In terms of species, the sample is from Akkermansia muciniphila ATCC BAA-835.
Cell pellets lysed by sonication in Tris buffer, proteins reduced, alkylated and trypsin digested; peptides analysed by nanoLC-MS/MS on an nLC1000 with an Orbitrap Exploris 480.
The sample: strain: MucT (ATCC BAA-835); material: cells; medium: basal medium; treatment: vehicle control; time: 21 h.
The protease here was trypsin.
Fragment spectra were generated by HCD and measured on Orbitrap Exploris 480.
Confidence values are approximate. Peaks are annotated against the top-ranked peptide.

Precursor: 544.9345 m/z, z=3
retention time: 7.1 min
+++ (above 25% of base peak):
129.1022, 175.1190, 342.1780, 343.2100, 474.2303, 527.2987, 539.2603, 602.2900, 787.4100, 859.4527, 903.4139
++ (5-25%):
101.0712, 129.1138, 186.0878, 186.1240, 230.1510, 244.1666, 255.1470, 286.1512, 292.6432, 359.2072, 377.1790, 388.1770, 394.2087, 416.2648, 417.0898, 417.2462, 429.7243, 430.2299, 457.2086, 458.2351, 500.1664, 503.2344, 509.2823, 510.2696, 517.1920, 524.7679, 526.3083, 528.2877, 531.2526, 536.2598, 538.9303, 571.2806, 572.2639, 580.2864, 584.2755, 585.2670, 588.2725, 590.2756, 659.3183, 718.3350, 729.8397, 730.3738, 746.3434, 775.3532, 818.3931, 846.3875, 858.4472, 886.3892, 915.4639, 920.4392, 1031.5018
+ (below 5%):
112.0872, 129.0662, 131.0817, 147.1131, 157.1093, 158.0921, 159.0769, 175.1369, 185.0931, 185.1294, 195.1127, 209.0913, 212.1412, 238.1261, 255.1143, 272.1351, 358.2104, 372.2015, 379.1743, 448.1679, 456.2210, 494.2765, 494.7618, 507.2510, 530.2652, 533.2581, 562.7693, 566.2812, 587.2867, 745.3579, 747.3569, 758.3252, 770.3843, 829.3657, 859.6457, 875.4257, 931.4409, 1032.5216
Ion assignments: {"101.0712": "immonium Q", "112.0872": "immonium R-NH3", "129.0662": "GA internal", "129.1138": "a1", "157.1093": "y1-H2O", "158.0921": "y1-NH3", "175.1190": "y1", "185.0931": "PS internal", "186.0878": "QG internal", "186.1240": "GK internal", "272.1351": "y2-H2O", "292.6432": "y5-H2O^2+", "372.2015": "b3", "377.1790": "y3", "379.1743": "b7-H2O^2+", "388.1770": "b7^2+", "394.2087": "y7^2+", "429.7243": "y8^2+", "456.2210": "y4-H2O", "457.2086": "y4-NH3", "458.2351": "y9^2+", "474.2303": "y4", "503.2344": "b4", "507.2510": "b10-H2O^2+", "538.9303": "p-H2O^3+", "539.2603": "p-NH3^3+", "571.2806": "b11-H2O^2+", "572.2639": "b5-H2O", "580.2864": "b11^2+", "584.2755": "y5-H2O", "585.2670": "y5-NH3", "590.2756": "b5", "602.2900": "y5", "718.3350": "b6", "729.8397": "b14^2+", "730.3738": "y6", "747.3569": "a7", "758.3252": "b7-NH3", "770.3843": "y7-NH3", "775.3532": "b7", "787.4100": "y7", "818.3931": "a8", "829.3657": "b8-NH3", "846.3875": "b8", "858.4472": "y8", "886.3892": "b9-NH3", "903.4139": "b9", "915.4639": "y9", "1031.5018": "b10"}
Top hit: RNTMSQGAGKQPSDR
How sure: 99%
Runners-up: n/a
Modified residues: none
Molecular formula: C63H109N25O24S
Mass error: +1.1 ppm
Explained intensity: 55%
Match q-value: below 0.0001
Protein match: Tetratricopeptide TPR_2 repeat protein (Amuc_0544, B2UP12)
Position in protein: 995-1009
Taxon: Akkermansia muciniphila
Measured neutral mass: 1631.782 Da